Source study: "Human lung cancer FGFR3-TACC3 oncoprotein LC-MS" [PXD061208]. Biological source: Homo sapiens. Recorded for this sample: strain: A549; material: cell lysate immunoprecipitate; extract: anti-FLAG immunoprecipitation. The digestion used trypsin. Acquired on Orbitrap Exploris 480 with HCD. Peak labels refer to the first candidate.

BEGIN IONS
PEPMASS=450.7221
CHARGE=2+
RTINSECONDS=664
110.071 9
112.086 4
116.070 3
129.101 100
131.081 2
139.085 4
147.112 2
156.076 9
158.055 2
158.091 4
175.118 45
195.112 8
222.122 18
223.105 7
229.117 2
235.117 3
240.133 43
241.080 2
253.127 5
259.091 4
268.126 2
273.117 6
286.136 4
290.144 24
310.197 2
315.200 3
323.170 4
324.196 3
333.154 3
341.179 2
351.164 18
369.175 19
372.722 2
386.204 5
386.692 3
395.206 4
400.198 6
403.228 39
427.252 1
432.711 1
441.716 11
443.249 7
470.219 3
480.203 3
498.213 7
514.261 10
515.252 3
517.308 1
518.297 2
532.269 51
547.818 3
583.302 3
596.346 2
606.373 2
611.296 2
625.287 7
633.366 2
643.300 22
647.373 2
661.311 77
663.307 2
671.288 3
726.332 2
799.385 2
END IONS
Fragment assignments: 112.086 is R-NH3 immonium | 158.091 is y(1)-NH3 | 175.118 is y(1) | 222.122 is b(2)-H2O | 223.105 is b(2)-NH3 | 229.117 is internal LD | 240.133 is b(2) | 241.080 is internal EE-H2O | 259.091 is internal EE | 273.117 is y(2)-NH3 | 290.144 is y(2) | 341.179 is a(3) | 351.164 is b(3)-H2O | 369.175 is b(3) | 386.204 is y(3)-NH3 | 386.692 is y(6)-NH3 2+ | 395.206 is y(6) 2+ | 403.228 is y(3) | 441.716 is precursor-H2O 2+ | 470.219 is a(4) | 480.203 is b(4)-H2O | 498.213 is b(4) | 514.261 is y(4)-H2O | 532.269 is y(4) | 583.302 is a(5) | 611.296 is b(5) | 643.300 is y(5)-H2O | 661.311 is y(5) | 726.332 is b(6)
Proposed sequence: (pyro)-EKEELDR [90%]
Chemical formula: C37H61N11O15
Theoretical neutral mass: 899.4349 Da
Precursor mass error: -5.8 ppm
Explained intensity: 67%
Cleavages seen: 6 of 6
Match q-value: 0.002
Protein: Hsp90 co-chaperone Cdc37 (CDC37, Q16543)
Location: 46-52
Protein's organism: Homo sapiens
Measured neutral mass: 899.430 Da